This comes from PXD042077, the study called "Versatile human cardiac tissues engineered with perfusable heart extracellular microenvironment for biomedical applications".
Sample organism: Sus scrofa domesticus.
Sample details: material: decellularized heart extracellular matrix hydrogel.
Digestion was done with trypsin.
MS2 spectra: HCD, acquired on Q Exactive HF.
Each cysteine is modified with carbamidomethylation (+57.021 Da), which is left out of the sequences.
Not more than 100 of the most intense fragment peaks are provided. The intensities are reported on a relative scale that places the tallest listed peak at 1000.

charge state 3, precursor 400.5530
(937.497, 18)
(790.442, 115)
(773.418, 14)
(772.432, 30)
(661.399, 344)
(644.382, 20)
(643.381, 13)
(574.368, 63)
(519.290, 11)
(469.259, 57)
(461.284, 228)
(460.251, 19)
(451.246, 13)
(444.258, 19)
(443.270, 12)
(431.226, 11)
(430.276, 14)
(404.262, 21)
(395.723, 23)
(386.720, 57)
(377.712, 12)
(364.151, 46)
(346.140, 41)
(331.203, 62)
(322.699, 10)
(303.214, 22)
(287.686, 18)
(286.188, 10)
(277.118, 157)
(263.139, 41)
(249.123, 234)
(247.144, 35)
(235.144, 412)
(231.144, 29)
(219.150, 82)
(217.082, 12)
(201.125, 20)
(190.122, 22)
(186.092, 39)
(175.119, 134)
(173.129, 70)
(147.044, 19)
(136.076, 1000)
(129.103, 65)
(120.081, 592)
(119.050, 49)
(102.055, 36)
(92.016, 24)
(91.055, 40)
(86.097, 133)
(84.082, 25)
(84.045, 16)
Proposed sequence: YVFESIGTKR (secure, 99%)
Modifications: none
Bond coverage: 8 of 9
Residues the ladder does not order: Y1-V2
Annotated peaks: {"136.076": "imm. Y", "120.081": "imm. F", "235.144": "a2", "661.399": "y6", "249.123": "int(FE-CO)", "461.284": "y4", "277.118": "int(FE)", "175.119": "y1", "86.097": "imm. L/I", "790.442": "y7", "219.150": "int(VF-CO)", "173.129": "int(SI-CO)", "574.368": "y5", "331.203": "y6²⁺", "469.259": "y8²⁺", "386.720": "y7-H2O²⁺", "364.151": "int(FES)", "346.140": "int(FES-H2O)", "263.139": "b2", "102.055": "imm. E", "247.144": "int(VF)", "772.432": "y7-H2O", "231.144": "y4²⁺", "84.082": "imm. K-NH3", "395.723": "y7²⁺", "303.214": "y2", "404.262": "y3", "201.125": "int(SI)", "444.258": "y4-NH3", "460.251": "y8-H2O²⁺", "287.686": "y5²⁺", "84.045": "imm. E-H2O", "773.418": "y7-NH3", "217.082": "int(ES)", "443.270": "y4-H2O", "286.188": "y2-NH3"}